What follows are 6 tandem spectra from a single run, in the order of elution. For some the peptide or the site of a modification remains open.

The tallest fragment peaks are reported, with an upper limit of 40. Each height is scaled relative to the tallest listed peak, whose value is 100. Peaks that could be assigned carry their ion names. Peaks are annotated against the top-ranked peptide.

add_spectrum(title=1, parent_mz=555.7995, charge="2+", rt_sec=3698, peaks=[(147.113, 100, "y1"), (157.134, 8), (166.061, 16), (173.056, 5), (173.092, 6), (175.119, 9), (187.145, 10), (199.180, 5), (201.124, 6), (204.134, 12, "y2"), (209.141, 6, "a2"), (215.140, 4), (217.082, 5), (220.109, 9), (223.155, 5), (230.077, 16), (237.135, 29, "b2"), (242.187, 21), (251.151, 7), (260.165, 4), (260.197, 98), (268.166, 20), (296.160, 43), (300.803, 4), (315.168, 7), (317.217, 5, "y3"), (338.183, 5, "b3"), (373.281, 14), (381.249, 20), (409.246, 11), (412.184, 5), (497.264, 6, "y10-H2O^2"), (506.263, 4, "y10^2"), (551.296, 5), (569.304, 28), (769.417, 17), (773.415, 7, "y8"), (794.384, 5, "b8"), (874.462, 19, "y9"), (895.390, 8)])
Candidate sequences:
1. VHTDAAQALGK, probability 99%
Mass error: +1.4 ppm | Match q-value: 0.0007 | Order not fixed by the main ion series: D4-A8

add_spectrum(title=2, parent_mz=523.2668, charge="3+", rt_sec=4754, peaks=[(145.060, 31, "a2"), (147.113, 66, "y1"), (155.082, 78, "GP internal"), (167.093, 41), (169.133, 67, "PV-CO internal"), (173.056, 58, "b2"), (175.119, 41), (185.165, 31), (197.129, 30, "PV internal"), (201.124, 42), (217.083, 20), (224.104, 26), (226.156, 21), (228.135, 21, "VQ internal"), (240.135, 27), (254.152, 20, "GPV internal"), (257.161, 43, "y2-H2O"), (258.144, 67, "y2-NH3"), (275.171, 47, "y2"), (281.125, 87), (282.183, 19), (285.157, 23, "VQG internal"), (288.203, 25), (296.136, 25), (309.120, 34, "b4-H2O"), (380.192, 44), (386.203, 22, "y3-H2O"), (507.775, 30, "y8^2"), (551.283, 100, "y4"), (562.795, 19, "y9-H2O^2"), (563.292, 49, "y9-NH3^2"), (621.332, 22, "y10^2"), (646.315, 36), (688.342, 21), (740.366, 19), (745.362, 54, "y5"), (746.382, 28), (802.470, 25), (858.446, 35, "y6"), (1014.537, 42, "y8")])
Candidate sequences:
1. GDGPVQGVIH(cam)FEQK, probability 75%

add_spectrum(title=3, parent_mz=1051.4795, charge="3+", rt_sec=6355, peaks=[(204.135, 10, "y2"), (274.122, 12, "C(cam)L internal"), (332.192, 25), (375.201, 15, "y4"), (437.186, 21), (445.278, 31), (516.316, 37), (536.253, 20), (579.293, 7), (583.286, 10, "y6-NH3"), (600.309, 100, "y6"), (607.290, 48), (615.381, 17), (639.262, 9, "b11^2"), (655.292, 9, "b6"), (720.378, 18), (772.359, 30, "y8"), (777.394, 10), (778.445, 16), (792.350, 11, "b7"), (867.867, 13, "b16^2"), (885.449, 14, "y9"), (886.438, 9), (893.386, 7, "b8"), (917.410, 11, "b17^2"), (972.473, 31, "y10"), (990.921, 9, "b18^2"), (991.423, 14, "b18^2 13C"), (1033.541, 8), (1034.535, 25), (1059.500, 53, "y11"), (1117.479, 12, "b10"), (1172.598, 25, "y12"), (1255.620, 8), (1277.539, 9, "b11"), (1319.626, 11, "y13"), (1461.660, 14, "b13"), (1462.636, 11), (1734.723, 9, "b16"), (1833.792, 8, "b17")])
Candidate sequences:
1. C(cam)N(-nh3)LGNLHTSHC(cam)LASGEVM(ox)ISSLGDPQGNGK, probability 35%
2. C(cam)NLGN(-nh3)LHTSHC(cam)LASGEVM(ox)ISSLGDPQGNGK, probability 35%
These differ only in where the modification sits.

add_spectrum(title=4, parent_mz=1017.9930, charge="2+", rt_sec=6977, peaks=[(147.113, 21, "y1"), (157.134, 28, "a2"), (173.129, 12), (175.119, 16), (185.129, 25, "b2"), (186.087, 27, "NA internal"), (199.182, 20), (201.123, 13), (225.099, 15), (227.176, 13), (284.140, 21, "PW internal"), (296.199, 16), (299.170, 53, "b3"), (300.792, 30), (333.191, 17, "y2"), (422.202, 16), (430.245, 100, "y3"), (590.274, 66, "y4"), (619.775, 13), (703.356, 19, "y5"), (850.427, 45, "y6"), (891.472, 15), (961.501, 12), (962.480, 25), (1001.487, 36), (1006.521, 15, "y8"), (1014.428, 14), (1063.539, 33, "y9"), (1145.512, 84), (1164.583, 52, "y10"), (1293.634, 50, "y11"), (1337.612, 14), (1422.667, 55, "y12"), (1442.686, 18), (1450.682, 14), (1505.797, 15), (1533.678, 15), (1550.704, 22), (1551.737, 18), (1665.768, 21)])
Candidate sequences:
1. ALNANQEETGGVFLC(cam)PWK with an M+1 precursor, probability 95%
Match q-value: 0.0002 | Order not fixed by the main ion series: A1-L2, A4-Q6, G11-V12

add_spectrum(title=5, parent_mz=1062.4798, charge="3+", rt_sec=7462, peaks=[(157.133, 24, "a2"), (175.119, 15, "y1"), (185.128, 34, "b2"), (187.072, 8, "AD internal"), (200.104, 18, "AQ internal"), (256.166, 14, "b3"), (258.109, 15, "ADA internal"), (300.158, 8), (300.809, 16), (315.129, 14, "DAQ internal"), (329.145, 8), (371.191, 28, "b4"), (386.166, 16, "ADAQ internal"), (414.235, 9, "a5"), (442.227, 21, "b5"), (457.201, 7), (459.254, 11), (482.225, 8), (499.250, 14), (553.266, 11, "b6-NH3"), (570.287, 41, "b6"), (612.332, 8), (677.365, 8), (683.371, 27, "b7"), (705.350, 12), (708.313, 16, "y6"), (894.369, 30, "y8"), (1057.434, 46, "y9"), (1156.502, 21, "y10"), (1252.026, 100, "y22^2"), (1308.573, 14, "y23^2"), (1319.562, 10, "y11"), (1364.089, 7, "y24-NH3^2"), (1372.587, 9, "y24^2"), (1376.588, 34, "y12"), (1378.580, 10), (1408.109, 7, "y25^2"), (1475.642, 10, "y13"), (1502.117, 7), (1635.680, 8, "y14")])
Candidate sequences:
1. ALADAQIPYSAVEQAC(cam)VGYVYGESTC(cam)GQR plus a sodium ion in place of a proton (+21.982 Da), site not determined, probability 90%

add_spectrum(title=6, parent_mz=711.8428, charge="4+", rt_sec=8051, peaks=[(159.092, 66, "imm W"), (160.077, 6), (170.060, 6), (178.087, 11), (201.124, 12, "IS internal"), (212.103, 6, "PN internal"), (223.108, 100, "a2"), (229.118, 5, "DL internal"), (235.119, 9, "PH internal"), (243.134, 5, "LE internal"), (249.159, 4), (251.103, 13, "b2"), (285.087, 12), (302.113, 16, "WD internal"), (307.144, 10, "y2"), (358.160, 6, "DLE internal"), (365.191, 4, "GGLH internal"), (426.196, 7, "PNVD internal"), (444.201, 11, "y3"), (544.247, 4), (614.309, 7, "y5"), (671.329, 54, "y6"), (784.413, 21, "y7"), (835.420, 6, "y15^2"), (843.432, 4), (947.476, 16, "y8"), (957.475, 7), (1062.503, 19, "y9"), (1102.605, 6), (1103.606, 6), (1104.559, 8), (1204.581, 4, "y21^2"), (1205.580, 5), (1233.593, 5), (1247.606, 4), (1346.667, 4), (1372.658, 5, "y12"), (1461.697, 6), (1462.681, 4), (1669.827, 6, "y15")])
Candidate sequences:
1. SYWDLEFPHPISPNVDYIGGLHC(cam)K, probability 90%
Mass error: +1.5 ppm | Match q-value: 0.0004 | Order not fixed by the main ion series: S1-Y2, D4-H9, P10-S12, P13-V15, G20-L21, C23-K24

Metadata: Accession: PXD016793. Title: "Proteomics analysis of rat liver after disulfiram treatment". The biological material was derived from Rattus norvegicus. Recorded for this sample: strain: Sprague-Dawley; material: liver; treatment: none (standard diet alone); dose: 0 mg/kg body weight; medium: standard diet; time: 12 weeks. Digestion: trypsin. The instrument was Q Exactive, and the fragmentation method was HCD.